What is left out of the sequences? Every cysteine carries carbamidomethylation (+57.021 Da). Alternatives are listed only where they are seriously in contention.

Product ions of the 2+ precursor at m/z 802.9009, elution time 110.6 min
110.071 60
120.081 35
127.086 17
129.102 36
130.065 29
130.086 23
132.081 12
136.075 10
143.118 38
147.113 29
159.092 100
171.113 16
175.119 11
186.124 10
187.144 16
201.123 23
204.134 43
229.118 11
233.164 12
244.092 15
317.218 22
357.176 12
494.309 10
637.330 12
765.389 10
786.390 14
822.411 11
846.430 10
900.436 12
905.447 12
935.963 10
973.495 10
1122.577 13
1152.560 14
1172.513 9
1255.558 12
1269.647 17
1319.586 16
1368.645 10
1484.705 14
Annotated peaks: immonium F (120.081) | y1 (175.119) | a2 (233.164) | y8 (973.495)
Candidates, best first:
1. FLNEQDLDELVNR, probability 60%
Apparently also in the isolation window: AVTLHDQGTTQWADLSSQFYLREEDIGK (4+), giving y1 (147.113) | b2 (171.113) | y2 (204.134) | y3 (317.218) | b6 (637.330) | b7 (765.389) | b8 (822.411) | y7 (846.430) | y9 (1122.577) | b11 (1152.560) | y10 (1269.647)

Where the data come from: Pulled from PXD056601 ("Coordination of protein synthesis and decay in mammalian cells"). Species of origin: Mus musculus. Cleaved with trypsin. These are HCD spectra acquired on Orbitrap Exploris 480.